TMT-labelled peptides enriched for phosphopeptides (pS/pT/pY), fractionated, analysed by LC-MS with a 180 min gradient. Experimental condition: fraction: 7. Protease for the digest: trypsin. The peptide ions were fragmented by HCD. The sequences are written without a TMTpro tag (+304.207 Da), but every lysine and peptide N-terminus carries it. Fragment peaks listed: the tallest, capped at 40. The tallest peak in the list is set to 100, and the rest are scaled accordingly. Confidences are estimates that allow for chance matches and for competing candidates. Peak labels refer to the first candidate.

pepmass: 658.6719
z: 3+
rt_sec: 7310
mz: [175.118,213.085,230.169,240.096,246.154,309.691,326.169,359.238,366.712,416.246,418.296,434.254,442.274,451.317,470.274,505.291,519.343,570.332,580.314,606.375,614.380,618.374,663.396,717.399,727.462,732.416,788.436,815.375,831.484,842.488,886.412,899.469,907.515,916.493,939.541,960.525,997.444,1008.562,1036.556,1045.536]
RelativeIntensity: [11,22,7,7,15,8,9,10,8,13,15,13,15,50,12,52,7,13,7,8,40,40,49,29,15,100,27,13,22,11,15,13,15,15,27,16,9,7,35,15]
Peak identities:
y_1 +R: 175.118
y_2 +A: 246.154
y_3 +I: 359.238
y_6 +FQT[+79.9663]: 815.375
y_7 +A: 886.412
b_1 +E: 434.254
b_2 +A: 505.291
b_3 +I: 618.374
b_4 +N: 732.416
b_5 +V: 831.484
b_6 +E: 960.525
y_4-H3PO4: 442.274
y_5-H3PO4: 570.332
y_6-H3PO4: 717.399
y_7-H3PO4: 788.436
y_8-H3PO4: 916.493
y_8-NH3: 997.444
y_9-H3PO4: 1045.536
Hits: {"EAINVEQAFQT[+79.9663]IAR": "very strong"}
Mods: phosphorylation on T11 | Molecular formula: C77[13C]7H138N21[15N]2O29P | Monoisotopic mass: 1972.9944 Da | Precursor mass error: -0.3 ppm | Share of listed intensity explained: 53% | Backbone bonds with an ion: 11 of 13 | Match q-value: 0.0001 | Observed mass: 1972.994 Da